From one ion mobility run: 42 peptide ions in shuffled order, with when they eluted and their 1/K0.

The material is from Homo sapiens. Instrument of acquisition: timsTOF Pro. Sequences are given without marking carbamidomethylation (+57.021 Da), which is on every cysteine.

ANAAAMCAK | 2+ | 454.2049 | 7.1 min | 0.794
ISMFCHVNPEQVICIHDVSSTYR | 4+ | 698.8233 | 69.8 min | 0.952
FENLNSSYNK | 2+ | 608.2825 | 30.6 min | 0.910
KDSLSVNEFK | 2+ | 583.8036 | 33.2 min | 0.924
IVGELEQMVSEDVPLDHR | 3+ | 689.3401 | 76.5 min | 0.934
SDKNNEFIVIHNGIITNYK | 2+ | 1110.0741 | 56.2 min | 1.246
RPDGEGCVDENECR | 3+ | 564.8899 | 18.3 min | 0.792
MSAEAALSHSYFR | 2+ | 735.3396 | 48.0 min | 1.074
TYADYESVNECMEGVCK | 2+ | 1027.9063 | 51.9 min | 1.162
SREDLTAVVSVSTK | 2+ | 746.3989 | 43.8 min | 1.023
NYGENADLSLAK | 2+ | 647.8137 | 40.8 min | 0.951
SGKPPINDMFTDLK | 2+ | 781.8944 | 55.3 min | 1.047
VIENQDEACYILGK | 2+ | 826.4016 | 52.9 min | 1.059
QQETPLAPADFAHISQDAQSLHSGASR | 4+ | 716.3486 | 60.8 min | 1.002
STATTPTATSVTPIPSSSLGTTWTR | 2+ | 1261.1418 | 68.1 min | 1.292
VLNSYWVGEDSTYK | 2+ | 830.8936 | 55.9 min | 1.056
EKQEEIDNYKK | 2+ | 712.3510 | 12.6 min | 0.969
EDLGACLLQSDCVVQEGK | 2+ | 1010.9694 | 66.7 min | 1.209
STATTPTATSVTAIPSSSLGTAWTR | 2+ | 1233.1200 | 70.6 min | 1.297
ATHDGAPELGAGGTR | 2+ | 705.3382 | 21.7 min | 0.957
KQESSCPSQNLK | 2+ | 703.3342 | 6.2 min | 0.940
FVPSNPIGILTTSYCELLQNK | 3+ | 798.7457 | 106.0 min | 0.968
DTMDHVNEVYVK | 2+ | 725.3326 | 38.0 min | 1.020
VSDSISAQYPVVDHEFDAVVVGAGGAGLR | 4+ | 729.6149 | 82.0 min | 0.980
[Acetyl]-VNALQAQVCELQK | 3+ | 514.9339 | 57.5 min | 0.798
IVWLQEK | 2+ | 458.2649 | 46.7 min | 0.820
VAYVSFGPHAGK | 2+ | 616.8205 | 36.2 min | 0.960
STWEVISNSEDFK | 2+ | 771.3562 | 60.7 min | 1.067
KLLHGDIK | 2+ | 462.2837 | 21.1 min | 0.815
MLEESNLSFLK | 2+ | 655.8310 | 65.4 min | 0.978
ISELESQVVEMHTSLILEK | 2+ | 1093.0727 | 71.9 min | 1.297
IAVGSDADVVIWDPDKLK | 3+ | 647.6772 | 72.3 min | 0.949
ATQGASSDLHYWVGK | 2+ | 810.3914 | 43.5 min | 1.101
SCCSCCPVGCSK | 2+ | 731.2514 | 17.5 min | 0.952
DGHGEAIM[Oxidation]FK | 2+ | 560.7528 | 27.5 min | 0.891
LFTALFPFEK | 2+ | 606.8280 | 87.7 min | 0.913
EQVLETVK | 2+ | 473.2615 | 30.6 min | 0.830
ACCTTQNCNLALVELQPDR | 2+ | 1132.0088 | 60.7 min | 1.222
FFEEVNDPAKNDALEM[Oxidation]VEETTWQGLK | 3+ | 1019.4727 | 84.0 min | 1.067
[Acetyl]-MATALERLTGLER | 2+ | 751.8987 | 76.2 min | 1.025
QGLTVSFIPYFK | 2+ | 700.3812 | 86.9 min | 1.000
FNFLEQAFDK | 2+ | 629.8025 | 74.4 min | 0.932